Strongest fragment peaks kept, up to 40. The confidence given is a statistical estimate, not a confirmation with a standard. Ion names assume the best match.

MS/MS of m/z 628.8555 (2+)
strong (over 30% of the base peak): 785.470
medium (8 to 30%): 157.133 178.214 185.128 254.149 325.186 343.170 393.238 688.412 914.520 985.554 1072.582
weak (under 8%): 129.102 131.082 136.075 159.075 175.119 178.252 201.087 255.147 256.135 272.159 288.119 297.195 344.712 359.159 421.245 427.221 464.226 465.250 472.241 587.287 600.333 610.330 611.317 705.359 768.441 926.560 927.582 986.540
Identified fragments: {"175.119": "y1 +R", "688.412": "y6", "344.712": "y6++", "785.470": "y7 +P", "393.238": "y7++", "914.520": "y8 +E", "985.554": "y9 +A", "1072.582": "y10 +S", "185.128": "b2 +AL", "272.159": "b3 +S", "472.241": "b5 +AE", "768.441": "y7-NH3", "254.149": "b3-H2O", "325.186": "b4-H2O", "157.133": "a2", "131.082": "SA-CO internal", "159.075": "SA internal", "201.087": "AE internal", "288.119": "SAE internal"}
Suggested sequence: ALSAEPPAVVFR (secure, 99%)
Modified residues: none
Calculated mass: 1255.6925 Da
Error: +3.2 ppm
Share of listed intensity explained: 74%
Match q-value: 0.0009
Source protein: Uncharacterized protein (I4F81_003543, A0ACC3BSS7)
Location: 86-97
Observed mass: 1255.696 Da
Order taken from the database: A1-L2, P7-F11

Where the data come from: Organism: Pyropia haitanensis. Conditions of this sample: material: thalli; treatment: hydrated (control). Protein digestion was performed with trypsin. Note that the data were acquired on Orbitrap Fusion Lumos with HCD fragmentation.